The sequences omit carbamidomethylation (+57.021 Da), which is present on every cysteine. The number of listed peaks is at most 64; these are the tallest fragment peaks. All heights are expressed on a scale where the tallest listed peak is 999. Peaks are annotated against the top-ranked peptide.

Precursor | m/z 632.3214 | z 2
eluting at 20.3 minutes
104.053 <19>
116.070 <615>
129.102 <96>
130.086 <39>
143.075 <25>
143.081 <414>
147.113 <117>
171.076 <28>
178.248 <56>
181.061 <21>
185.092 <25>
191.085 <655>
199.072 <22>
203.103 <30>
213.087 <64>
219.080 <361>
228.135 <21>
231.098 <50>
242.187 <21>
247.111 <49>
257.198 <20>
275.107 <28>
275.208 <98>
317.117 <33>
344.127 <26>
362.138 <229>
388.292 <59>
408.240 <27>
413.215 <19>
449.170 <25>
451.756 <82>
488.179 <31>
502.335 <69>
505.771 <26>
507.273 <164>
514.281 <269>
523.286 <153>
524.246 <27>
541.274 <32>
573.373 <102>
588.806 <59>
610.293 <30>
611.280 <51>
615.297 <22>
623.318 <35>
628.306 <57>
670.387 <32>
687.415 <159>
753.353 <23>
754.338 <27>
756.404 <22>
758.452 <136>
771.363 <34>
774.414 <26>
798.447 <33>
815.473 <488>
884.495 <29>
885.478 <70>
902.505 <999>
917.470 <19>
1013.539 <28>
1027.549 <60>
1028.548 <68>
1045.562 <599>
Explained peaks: 147.113 y1; 275.208 y2; 388.292 y3; 502.335 y4; 573.373 y5; 687.415 y6; 758.452 y7; 815.473 y8; 408.240 y8++; 902.505 y9; 451.756 y9++; 1045.562 y10; 523.286 y10++; 588.806 y11++; 219.080 b2; 362.138 b3; 449.170 b4; 129.102 y1-H2O; 130.086 y1-NH3; 257.198 y2-H2O; 670.387 y6-NH3; 798.447 y8-NH3; 884.495 y9-H2O; 885.478 y9-NH3; 1027.549 y10-H2O; 514.281 y10-H2O++; 344.127 b3-H2O; 488.179 b5-H2O; 191.085 a2; 623.318 precursor-H2O++; 203.103 internal-E[Methyl]S-CO; 213.087 internal-E[Methyl]S-H2O; 228.135 internal-NL; 231.098 internal-E[Methyl]S; 242.187 internal-LK; 247.111 internal-ME[Methyl]-CO; 275.107 internal-ME[Methyl]; 413.215 internal-NANL; 104.053 M immonium; 1028.548 y10-H2O 13C
Top candidate: SME[Methyl]SGANANLKK
Certainty: fairly high, 90%
Elemental formula: C51H90N16O19S
Precursor mass error: -0.5 ppm
Explained intensity: 75%
Neutral mass: 1262.628 Da
Order not shown by the fragments: none

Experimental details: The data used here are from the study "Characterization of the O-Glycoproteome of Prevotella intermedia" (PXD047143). Taxonomy: Prevotella intermedia ATCC 25611 = DSM 20706. Recorded for this sample: strain: ATCC 25611. The proteins underwent trypsin digestion. The measurements were made on Orbitrap Fusion Lumos.